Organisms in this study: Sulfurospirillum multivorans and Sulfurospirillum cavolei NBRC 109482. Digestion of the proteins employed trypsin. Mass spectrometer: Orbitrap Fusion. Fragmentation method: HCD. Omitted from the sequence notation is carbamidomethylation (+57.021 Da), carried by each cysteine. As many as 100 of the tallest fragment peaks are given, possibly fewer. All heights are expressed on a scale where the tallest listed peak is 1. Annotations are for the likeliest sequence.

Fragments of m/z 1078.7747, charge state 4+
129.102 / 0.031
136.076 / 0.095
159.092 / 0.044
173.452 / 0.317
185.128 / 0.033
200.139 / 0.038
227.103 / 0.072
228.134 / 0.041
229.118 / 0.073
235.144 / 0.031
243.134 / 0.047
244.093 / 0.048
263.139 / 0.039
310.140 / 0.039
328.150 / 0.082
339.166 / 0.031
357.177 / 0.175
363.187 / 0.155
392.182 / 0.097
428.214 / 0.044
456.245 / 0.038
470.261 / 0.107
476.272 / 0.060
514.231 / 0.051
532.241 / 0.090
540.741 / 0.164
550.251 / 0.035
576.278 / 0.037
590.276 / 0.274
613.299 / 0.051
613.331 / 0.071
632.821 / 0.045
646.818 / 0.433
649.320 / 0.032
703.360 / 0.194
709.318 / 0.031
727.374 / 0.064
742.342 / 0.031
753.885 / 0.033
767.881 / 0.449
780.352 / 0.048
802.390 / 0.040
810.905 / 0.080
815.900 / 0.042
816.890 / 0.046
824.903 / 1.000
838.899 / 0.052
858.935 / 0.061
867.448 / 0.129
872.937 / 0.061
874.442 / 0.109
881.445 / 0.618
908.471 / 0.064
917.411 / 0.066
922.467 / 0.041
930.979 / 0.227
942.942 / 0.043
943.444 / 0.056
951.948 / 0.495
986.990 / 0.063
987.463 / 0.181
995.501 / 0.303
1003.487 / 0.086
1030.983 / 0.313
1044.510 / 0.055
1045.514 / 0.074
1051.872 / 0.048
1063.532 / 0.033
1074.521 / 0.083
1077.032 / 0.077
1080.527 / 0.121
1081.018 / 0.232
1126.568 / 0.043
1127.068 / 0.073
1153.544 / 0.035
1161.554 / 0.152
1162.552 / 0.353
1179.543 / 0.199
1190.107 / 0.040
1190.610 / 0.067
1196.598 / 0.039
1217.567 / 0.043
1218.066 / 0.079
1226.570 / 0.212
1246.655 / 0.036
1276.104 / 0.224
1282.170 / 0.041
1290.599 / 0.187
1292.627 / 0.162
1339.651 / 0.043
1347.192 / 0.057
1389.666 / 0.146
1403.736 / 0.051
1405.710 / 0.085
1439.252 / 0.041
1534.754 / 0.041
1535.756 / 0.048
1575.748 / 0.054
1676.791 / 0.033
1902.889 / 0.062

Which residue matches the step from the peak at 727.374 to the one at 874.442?
The residue matching the gap of 147.068 is phenylalanine (F), residue mass 147.068.

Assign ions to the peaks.
129.102 (y1-H2O), 136.076 (imm Y), 159.092 (imm W), 185.128 (b2), 200.139 (int(NI-CO)), 227.103 (int(PE)), 228.134 (int(NI)), 229.118 (int(VE)), 235.144 (int(YV-CO)), 243.134 (int(LE)), 244.093 (int(EN)), 263.139 (int(YV)), 310.140 (int(PET-H2O)), 328.150 (int(PET)), 339.166 (int(LEN-H2O)), 357.177 (int(LEN)), 363.187 (y3), 392.182 (int(VEY)), 456.245 (int(ENIV)), 470.261 (int(LLEN)), 476.272 (y4), 514.231 (int(PETW)), 540.741 (b9(2+)), 590.276 (b10(2+)), 613.299 (int(PETWV)), 613.331 (y5), 646.818 (b11(2+)), 703.360 (b12(2+)), 709.318 (b6), 727.374 (y6), 742.342 (int(PETWVE)), 767.881 (b13(2+)), 780.352 (b7), 815.900 (b14-H2O(2+)), 824.903 (b14(2+)), 838.899 (y14(2+)), 872.937 (b15-NH3(2+)), 874.442 (y7), 881.445 (b15(2+)), 917.411 (b8), 922.467 (b16-NH3(2+)), 930.979 (b16(2+)), 942.942 (y16-H2O(2+)), 943.444 (y16-NH3(2+)), 951.948 (y16(2+)), 986.990 (b17-NH3(2+)), 987.463 (y17(2+)), 995.501 (b17(2+)), 1003.487 (y8), 1030.983 (y18(2+)), 1074.521 (y9), 1077.032 (b18(2+)), 1126.568 (b19(2+)), 1127.068 (b19(2+)+i), 1153.544 (y20-NH3(2+)), 1161.554 (y10), 1179.543 (b10), 1196.598 (b21-H2O(2+)), 1217.567 (y21-H2O(2+)), 1218.066 (y21-NH3(2+)), 1226.570 (y21(2+)), 1276.104 (y22(2+)), 1290.599 (y11), 1292.627 (b11), 1389.666 (y12), 1405.710 (b12), 1534.754 (b13), 1535.756 (b13+i), 1575.748 (y13), 1676.791 (y14), 1902.889 (y16)

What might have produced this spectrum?
1) IAEEEHAHYVLLENIVEYVSAPETWVESAEFNHLSEK	high

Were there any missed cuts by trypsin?
None present.

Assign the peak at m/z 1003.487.
The signal at m/z 1003.487 is annotated y8: the last 8 residues (EFNHLSEK), charge 1+.

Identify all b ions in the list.
b2, b6, b7, b8, b9, b10, b11, b12, b13, b14, b15, b16, b17, b18 and b19.